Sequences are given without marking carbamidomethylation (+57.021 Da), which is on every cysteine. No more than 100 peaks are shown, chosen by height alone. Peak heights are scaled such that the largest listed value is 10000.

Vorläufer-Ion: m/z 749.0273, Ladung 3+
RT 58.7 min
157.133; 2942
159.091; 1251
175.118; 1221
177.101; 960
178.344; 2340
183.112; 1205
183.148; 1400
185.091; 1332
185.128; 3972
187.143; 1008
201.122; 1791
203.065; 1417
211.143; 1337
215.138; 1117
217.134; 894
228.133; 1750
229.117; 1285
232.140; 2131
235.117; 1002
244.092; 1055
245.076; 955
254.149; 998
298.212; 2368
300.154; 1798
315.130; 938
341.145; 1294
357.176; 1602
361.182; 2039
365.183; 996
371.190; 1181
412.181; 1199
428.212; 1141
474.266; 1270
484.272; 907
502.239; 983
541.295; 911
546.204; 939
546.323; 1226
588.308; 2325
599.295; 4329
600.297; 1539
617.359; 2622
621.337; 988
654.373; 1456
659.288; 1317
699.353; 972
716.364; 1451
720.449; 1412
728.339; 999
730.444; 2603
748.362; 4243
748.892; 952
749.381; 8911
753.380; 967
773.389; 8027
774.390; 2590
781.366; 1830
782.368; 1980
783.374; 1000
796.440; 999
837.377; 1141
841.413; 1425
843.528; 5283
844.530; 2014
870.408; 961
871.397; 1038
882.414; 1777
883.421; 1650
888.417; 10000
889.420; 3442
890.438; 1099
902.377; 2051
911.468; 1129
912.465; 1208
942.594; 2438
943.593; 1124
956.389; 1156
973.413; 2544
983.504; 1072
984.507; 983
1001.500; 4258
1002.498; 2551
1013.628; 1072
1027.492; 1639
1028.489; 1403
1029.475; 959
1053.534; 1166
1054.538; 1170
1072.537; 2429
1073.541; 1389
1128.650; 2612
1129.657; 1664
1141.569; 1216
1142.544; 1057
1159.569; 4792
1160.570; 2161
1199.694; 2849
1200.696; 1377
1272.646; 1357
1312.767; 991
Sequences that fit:
1. SDVDELNEAISALDGQNLEGR	very strong
Modifications: none; Formula: C91H149N27O39; Backbone bonds with an ion: 16 of 20; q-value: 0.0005; Peptide ends: one end was not made by the enzyme
Peak assignments:
175.12: y1
203.07: b2
232.14: y2
300.15: internal-ALD
315.13: internal-NEA
357.18: internal-ELN
361.18: y3
428.21: internal-LNEA
474.27: y4
546.20: b5
588.31: y5
659.29: b6
716.36: y6
773.39: y7
774.39: y7 iso1
870.41: y8-H2O
871.40: y8-NH3
888.42: y8
889.42: y8 iso1
902.38: b8
956.39: b9-NH3
973.41: b9
1001.50: y9
1002.50: y9 iso1
1072.54: y10
1073.54: y10 iso1
1141.57: y11-H2O
1142.54: y11-NH3
1159.57: y11
1160.57: y11 iso1
1272.65: y12

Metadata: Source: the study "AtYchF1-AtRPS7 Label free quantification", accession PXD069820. The sample analysed here came from Arabidopsis thaliana. Sample details: material: whole seedlings; time: 11 days old. The digesting enzyme was trypsin. MS2 spectra: HCD, acquired on Orbitrap Fusion Lumos.